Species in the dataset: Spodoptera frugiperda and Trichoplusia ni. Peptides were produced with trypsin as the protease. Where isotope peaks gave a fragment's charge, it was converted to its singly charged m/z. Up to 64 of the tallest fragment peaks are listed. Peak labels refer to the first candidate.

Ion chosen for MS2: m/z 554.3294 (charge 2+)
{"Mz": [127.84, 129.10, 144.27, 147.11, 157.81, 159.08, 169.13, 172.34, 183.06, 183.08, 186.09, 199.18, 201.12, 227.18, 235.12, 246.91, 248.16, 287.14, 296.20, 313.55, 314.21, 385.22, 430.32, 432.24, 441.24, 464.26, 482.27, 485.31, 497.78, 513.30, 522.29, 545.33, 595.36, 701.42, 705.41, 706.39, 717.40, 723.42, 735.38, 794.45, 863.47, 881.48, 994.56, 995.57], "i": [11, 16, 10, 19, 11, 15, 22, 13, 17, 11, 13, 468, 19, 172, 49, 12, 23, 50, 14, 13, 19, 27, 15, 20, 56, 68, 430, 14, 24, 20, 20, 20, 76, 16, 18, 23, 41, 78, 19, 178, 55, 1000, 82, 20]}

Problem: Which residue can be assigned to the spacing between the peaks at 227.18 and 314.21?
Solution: The two peaks differ by 87.03; this matches serine (S), residue mass 87.03.

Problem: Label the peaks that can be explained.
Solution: 147.11 y1 | 248.16 y2 | 385.22 y3 | 482.27 y4 | 595.36 y5 | 723.42 y6 | 794.45 y7 | 881.48 y8 | 441.24 y8^2 | 497.78 y9^2 | 227.18 b2 | 314.21 b3 | 513.30 b5 | 129.10 y1-H2O | 464.26 y4-H2O | 705.41 y6-H2O | 706.39 y6-NH3 | 863.47 y8-H2O | 432.24 y8-H2O^2 | 296.20 b3-H2O | 199.18 a2 | 545.33 parent-H2O^2 | 159.08 internal-SA | 201.12 internal-LS | 235.12 internal-PH | 287.14 internal-SAQ

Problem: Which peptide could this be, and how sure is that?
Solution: LLSAQLPHTK (99%)